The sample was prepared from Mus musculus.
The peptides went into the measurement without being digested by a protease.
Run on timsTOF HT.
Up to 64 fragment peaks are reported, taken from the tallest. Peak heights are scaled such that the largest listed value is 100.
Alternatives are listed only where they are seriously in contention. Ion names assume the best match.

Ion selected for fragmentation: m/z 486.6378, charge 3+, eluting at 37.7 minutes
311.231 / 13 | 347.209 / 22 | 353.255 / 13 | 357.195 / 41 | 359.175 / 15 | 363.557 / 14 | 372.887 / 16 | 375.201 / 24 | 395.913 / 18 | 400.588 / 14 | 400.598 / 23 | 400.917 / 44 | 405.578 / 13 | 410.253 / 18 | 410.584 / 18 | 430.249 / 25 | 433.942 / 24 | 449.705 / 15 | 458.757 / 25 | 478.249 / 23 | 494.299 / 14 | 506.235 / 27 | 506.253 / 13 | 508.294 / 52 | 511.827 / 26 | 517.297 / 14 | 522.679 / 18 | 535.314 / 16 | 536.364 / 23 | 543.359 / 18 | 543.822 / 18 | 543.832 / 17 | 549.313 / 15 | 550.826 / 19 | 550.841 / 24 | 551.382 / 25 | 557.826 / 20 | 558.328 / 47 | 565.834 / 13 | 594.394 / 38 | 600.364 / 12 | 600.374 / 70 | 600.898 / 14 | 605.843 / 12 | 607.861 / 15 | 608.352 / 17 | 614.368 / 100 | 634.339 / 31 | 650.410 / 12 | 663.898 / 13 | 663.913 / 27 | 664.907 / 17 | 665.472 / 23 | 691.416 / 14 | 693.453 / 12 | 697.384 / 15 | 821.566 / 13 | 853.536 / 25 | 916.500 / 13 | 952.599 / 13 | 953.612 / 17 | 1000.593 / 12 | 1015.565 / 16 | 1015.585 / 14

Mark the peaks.
347.209 (a3+), 357.195 (b3-H2O+), 375.201 (b3+), 458.757 (b8++), 478.249 (a4+), 506.235 (b4+), 508.294 (b9++), 549.313 (b10-NH3++), 557.826 (b10++), 594.394 (int. PGKVVL), 605.843 (b11-NH3++), 614.368 (b11++), 634.339 (b5+), 663.898 (b12++), 916.500 (b8+), 1015.585 (b9+)

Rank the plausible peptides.
(ac)-GKFMKPGKVVLVL
ID confidence: 0.99
Alternatives: -

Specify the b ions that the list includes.
b3, b4, b5, b8, b9, b10, b11 and b12.

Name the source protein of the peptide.
Large ribosomal subunit protein eL27 (Rpl27, P61358), residues 2 to 14.

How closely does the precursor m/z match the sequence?
We calculate m/z 486.6353, so the error is +5.2 ppm.

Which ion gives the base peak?
Ion b11++ is the peak at m/z 614.368: the first 11 residues (GKFMKPGKVVL), charge 2+.